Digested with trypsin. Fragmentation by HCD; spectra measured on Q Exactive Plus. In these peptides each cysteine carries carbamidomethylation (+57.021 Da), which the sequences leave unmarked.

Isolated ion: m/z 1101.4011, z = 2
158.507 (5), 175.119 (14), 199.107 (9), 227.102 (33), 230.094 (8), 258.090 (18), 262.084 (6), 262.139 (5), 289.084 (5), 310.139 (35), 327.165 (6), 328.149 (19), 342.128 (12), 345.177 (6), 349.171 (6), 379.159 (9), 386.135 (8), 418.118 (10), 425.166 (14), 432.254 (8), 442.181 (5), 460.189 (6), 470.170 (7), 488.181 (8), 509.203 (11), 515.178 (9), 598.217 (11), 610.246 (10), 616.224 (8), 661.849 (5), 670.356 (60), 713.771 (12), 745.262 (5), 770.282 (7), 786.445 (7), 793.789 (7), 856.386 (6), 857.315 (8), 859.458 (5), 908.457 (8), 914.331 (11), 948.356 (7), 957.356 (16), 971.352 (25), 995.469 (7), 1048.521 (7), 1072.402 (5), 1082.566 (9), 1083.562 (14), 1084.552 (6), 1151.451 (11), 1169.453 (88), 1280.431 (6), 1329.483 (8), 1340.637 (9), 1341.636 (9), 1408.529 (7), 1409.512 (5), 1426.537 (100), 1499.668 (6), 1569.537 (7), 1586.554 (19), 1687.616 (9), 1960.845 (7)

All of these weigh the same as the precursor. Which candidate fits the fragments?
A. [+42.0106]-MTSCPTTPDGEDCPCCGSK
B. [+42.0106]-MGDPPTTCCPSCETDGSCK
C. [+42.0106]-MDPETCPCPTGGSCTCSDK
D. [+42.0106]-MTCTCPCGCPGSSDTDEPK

[+42.0106]-MDPETCPCPTGGSCTCSDK, listed as C. b and y ion matches: 0 for A, 0 for B, 21 for C and 1 for D.

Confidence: firm, 99%
Fragment ions: 262.139 [y2], 349.171 [y3], 509.203 [y4], 610.246 [y5], 770.282 [y6], 857.315 [y7], 914.331 [y8], 971.352 [y9], 1072.402 [y10], 1169.453 [y11], 1329.483 [y12], 1426.537 [y13], 713.771 [y13^2], 1586.554 [y14], 793.789 [y14^2], 1687.616 [y15], 957.356 [y17^2], 289.084 [b2], 386.135 [b3], 515.178 [b4], 616.224 [b5], 1151.451 [y11-18], 1408.529 [y13-18], 1409.512 [y13-17], 1569.537 [y14-17], 948.356 [y17-18^2], 598.217 [b5-18], 199.107 [int. PT], 227.102 [int. PE], 230.094 [int. CP-28], 258.090 [int. CP], 262.084 [int. TC], 310.139 [int. PET-18], 328.149 [int. PET], 342.128 [int. DPE], 418.118 [int. CPC], 488.181 [int. PETC], 745.262 [int. PETCPC]